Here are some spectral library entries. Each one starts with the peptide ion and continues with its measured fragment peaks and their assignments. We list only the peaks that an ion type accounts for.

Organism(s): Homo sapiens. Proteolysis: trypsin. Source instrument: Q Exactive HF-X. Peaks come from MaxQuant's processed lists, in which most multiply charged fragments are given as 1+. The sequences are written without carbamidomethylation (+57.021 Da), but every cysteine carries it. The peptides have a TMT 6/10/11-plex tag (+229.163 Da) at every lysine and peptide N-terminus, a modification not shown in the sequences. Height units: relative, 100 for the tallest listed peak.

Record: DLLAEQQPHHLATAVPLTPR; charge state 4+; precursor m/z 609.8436
- [101.071,16] "Imm-Q"
- [102.055,10] "Imm-E"
- [110.071,67] "Imm-H"
- [175.119,22] "y(1)"
- [183.149,20] "int PL-CO"
- [199.108,6] "int TP"
- [201.087,5] "int AE"
- [207.124,15] "int PH-CO"
- [211.144,14] "int PL"
- [223.155,5] "int HL-CO"
- [230.170,75] "cleaved tag"
- [235.119,16] "int PH"
- [251.150,7] "int HL"
- [255.145,30] "y(2)-NH3"
- [272.172,14] "y(2)"
- [312.190,9] "int PLT"
- [345.197,20] "b(1)"
- [372.178,7] "int PHH"
- [373.220,19] "y(3)"
- [430.286,9] "a(2)"
- [458.281,24] "b(2)"
- [468.293,5] "y(4)-H2O"
- [486.303,23] "y(4)"
- [571.365,37] "b(3)"
- [583.356,100] "y(5)"
- [642.403,35] "b(4)"
- [771.445,26] "b(5)"
- [899.503,18] "b(6)"
- [1027.562,21] "b(7)"
- [1233.678,12] "a(9)"
- [1261.673,24] "b(9)"
- [1370.737,39] "a(10)"
- [1398.734,17] "b(10)"
- [1511.819,10] "b(11)"
Confidence: confident

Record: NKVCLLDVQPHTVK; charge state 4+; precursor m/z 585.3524
- [101.071,6] "Imm-Q"
- [110.071,8] "Imm-H"
- [133.043,1] "Imm-C(cam)"
- [207.124,7] "int PH-CO"
- [230.170,11] "cleaved tag"
- [235.119,14] "int PH"
- [239.114,1] "int HT"
- [274.122,1] "int CL"
- [338.182,1] "int HTV"
- [376.275,15] "y(1)"
- [475.344,13] "y(2)"
- [558.382,4] "y(3)-H2O"
- [576.392,24] "y(3)"
- [673.475,2] "a(2)"
- [695.440,9] "y(4)-H2O"
- [701.470,4] "b(2)"
- [713.450,11] "y(4)"
- [772.544,2] "a(3)"
- [792.493,7] "y(5)-H2O"
- [800.539,6] "b(3)"
- [810.504,13] "y(5)"
- [921.535,2] "y(6)-NH3"
- [932.575,2] "a(4)"
- [960.569,15] "b(4)"
- [1045.658,5] "a(5)"
- [1073.654,19] "b(5)"
- [1158.745,2] "a(6)"
- [1186.738,10] "b(6)"
- [1284.740,1] "b(7)-NH3"
- [1301.765,100] "b(7)"
- [1372.839,2] "a(8)"
- [1400.834,15] "b(8)"
- [1500.896,2] "a(9)"
- [1528.892,11] "b(9)"
- [1846.039,1] "b(12)-H2O"
- [1864.052,1] "b(12)"
- [2338.390,2] "prec"
Confidence: confident

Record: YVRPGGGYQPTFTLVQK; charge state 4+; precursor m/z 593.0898
- [101.071,9] "Imm-Q"
- [120.081,32] "Imm-F"
- [136.076,14] "Imm-Y"
- [171.113,7] "int PT-CO"
- [181.097,6] "int PT-H2O"
- [199.108,5] "int PT"
- [230.170,48] "cleaved tag"
- [376.276,63] "y(1)"
- [487.308,15] "y(2)-NH3"
- [504.335,54] "y(2)"
- [603.403,26] "y(3)"
- [716.487,7] "y(4)"
- [1051.590,12] "a(8)"
- [1079.585,27] "b(8)"
- [1179.648,34] "a(9)"
- [1190.618,5] "b(9)-NH3"
- [1207.643,100] "b(9)"
- [1304.698,8] "b(10)"
- [1377.748,14] "a(11)"
- [1387.731,31] "b(11)-H2O"
- [1405.743,42] "b(11)"
- [1524.819,11] "a(12)"
- [1552.812,22] "b(12)"
- [1625.862,6] "a(13)"
- [1635.851,39] "b(13)-H2O"
- [1653.861,15] "b(13)"
Confidence: confident

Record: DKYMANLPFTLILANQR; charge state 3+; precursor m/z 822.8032
- [101.071,3] "Imm-Q"
- [120.081,5] "Imm-F"
- [136.076,6] "Imm-Y"
- [175.119,11] "y(1)"
- [197.128,2] "int TL-H2O"
- [215.139,3] "int TL"
- [217.133,5] "int PF-CO"
- [230.170,17] "cleaved tag"
- [245.128,4] "int PF"
- [328.165,4] "int PFT-H2O"
- [345.197,4] "b(1)"
- [346.176,6] "int PFT"
- [459.259,3] "int LPFT"
- [488.257,6] "y(4)"
- [601.341,8] "y(5)"
- [714.426,10] "y(6)"
- [827.510,7] "y(7)"
- [837.523,7] "a(3)"
- [865.518,7] "b(3)"
- [928.557,10] "y(8)"
- [968.563,7] "a(4)"
- [996.559,16] "b(4)"
- [1039.601,4] "a(5)"
- [1067.596,19] "b(5)"
- [1075.626,8] "y(9)"
- [1153.645,19] "a(6)"
- [1172.678,39] "y(10)"
- [1181.639,100] "b(6)"
- [1266.729,19] "a(7)"
- [1294.724,32] "b(7)"
- [1538.845,3] "b(9)"
- [1621.880,7] "b(10)-H2O"
- [1639.894,4] "b(10)"
- [2466.396,3] "prec"
Confidence: confident